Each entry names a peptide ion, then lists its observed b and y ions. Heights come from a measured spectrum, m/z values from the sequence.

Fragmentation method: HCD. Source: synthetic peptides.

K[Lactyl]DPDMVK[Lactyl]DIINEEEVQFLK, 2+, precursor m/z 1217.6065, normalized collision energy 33
147.113	17	y1
260.197	23	y2
316.150	100	b2
407.265	27	y3
413.203	12	b3
528.230	29	b4
535.324	32	y4
634.392	28	y5
659.271	32	b5
758.339	93	b6
763.435	13	y6
892.477	19	y7
958.455	12	b7
1021.520	20	y8
1073.482	8	b8
1135.563	54	y9
1248.647	48	y10
1361.731	22	y11
1476.758	40	y12
1676.874	28	y13

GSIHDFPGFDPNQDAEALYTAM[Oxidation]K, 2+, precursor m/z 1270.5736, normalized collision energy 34
147.113	27	y1
294.148	23	y2
365.185	19	y3
395.204	23	b4
466.233	23	y4
510.231	100	b5
629.296	36	y5
657.299	51	b6
1073.469	30	b10
1073.475	30	y19++

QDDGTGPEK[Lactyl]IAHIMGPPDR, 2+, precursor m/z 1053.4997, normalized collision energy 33
175.119	41	y1
244.093	6	b2
387.199	9	y3
416.141	5	b4
484.251	43	y4
517.189	3	b5
541.273	53	y5
574.210	4	b6
653.850	7	y11++
672.313	72	y6
766.898	12	y13++
783.367	4	b14++
785.397	40	y7
795.409	20	y14++
874.443	15	y16++
922.456	71	y8
931.957	9	y17++
993.493	100	y9
1106.578	58	y10
1306.694	19	y11
1321.602	7	b12
1435.736	6	y12
1532.789	22	y13
1589.810	24	y14
1747.880	5	y16

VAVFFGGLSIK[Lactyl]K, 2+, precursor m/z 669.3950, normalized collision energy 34
147.113	14	y1
171.113	98	b2
270.181	54	b3
347.229	68	y2
417.250	5	b4
460.313	19	y3
461.274	2	y8++
534.808	1	y9++
547.345	32	y4
660.429	8	y5
717.451	22	y6
774.472	97	y7
921.540	100	y8
1068.609	70	y9
1167.677	17	y10
1238.714	8	y11

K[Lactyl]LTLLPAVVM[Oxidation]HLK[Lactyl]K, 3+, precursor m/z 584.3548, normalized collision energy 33
147.113	39	y1
314.207	52	b2
347.229	23	y2
415.255	21	b3
460.313	16	y3
528.339	10	b4
555.821	100	y9++
597.372	22	y4
612.363	17	y10++
641.423	20	b5
744.407	27	y5
843.476	15	y6
942.544	11	y7
1013.581	11	y8
1110.634	73	y9

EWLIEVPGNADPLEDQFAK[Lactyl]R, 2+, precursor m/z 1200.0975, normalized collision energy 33
175.119	6	y1
316.129	36	b2
375.235	3	y2
429.213	29	b3
446.272	3	y3
542.297	7	b4
593.341	3	y4
671.340	9	b5
721.399	28	y5
770.408	5	b6
815.397	7	y14++
836.426	9	y6
864.931	1	y15++
965.469	4	y7
1078.553	1	y8
1175.605	100	y9
1290.632	8	y10
1361.670	6	y11
1475.713	3	y12
1532.734	5	y13
1629.787	90	y14
1728.855	7	y15
1857.898	4	y16
1970.982	1	y17

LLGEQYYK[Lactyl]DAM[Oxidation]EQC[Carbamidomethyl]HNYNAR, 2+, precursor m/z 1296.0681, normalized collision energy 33
175.119	52	y1
227.175	41	b2
284.197	22	b3
413.239	100	b4

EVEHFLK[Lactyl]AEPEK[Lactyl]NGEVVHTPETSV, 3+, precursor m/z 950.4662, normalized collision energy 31
118.086	12	y1
205.118	46	y2
229.118	1	b2
306.166	11	y3
478.248	13	b7++
495.220	12	b4
513.766	6	b8++
532.261	19	y5
578.288	4	b9++
633.309	15	y6
642.288	18	b5
691.335	1	b11++
734.868	6	y13++
755.372	20	b6
770.368	10	y7
847.915	13	y15++
848.415	25	b13++
869.436	12	y8
955.488	47	b7
968.505	17	y9
1026.526	31	b8
1154.569	20	y11
1155.568	100	b9
1159.569	11	b19++
1246.619	3	y21++
1252.621	2	b10
1268.612	13	y12
1272.616	2	b21++
1323.140	4	b22++
1381.663	3	b11
1468.728	20	y13
1581.780	1	b12
1694.823	11	y15
1823.866	1	y16